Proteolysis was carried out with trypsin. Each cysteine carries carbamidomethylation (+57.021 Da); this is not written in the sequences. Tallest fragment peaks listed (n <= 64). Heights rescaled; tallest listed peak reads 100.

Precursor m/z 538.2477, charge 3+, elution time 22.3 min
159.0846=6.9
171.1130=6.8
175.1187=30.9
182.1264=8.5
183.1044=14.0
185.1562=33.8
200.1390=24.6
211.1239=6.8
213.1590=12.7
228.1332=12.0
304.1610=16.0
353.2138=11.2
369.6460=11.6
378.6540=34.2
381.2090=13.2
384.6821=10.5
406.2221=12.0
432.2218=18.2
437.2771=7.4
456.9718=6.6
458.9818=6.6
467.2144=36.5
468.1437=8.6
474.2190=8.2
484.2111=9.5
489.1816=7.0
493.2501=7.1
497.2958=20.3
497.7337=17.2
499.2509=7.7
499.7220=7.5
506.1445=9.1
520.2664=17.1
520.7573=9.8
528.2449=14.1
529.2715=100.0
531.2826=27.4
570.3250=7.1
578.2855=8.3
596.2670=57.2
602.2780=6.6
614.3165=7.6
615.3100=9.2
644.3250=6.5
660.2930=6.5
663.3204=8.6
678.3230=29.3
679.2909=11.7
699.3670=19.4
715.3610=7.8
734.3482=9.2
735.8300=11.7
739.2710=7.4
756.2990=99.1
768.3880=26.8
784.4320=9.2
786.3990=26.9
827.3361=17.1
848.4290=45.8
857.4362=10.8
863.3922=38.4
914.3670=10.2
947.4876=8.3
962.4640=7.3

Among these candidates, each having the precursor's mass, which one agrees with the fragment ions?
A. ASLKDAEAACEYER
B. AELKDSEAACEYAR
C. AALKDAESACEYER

The answer is AALKDAESACEYER, option C. Tally of matched b and y ions: 9 for A, 2 for B and 13 for C.

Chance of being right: 0.99
Identified fragments: 175.1187 y1; 304.1610 y2; 369.6460 y5-H2O²⁺; 378.6540 y5²⁺; 570.3250 b6; 596.2670 y4; 679.2909 y11²⁺; 699.3670 b7; 735.8300 y12²⁺; 739.2710 y5-NH3; 756.2990 y5; 768.3880 b8-H2O; 786.3990 b8; 827.3361 y6; 857.4362 b9; 914.3670 y7